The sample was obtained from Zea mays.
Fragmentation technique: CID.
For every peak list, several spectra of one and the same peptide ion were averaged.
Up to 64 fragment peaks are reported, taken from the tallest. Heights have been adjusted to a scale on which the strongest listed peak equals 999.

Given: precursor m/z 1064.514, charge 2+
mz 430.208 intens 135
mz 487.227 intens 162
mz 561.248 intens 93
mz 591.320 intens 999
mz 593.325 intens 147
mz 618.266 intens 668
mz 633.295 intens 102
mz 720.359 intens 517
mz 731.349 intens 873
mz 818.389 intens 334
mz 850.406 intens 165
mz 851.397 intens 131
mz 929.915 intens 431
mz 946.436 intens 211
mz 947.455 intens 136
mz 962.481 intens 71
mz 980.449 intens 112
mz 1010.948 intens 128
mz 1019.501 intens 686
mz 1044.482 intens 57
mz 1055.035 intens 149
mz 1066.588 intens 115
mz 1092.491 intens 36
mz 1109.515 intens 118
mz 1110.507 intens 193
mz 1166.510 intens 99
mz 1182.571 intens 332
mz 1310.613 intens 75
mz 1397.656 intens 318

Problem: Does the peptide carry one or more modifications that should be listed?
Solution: Yes, carbamidomethylation on C4.

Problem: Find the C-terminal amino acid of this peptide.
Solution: Arginine [R].

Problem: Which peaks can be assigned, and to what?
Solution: 591.320 y5, 720.359 y6, 962.481 y8, 1019.501 y9, 1182.571 y10, 1310.613 y11, 1397.656 y12, 929.915 y16^2+, 430.208 b4, 487.227 b5, 618.266 b6, 731.349 b7, 818.389 b8, 946.436 b9, 1166.510 b11

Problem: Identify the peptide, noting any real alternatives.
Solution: VAVC(cam)GMISQYGLEEPYGVR
How sure: confident

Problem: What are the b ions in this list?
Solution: b4, b5, b6, b7, b8, b9 and b11.

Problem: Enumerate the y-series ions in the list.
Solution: y5, y6, y8, y9, y10, y11, y12 and y16.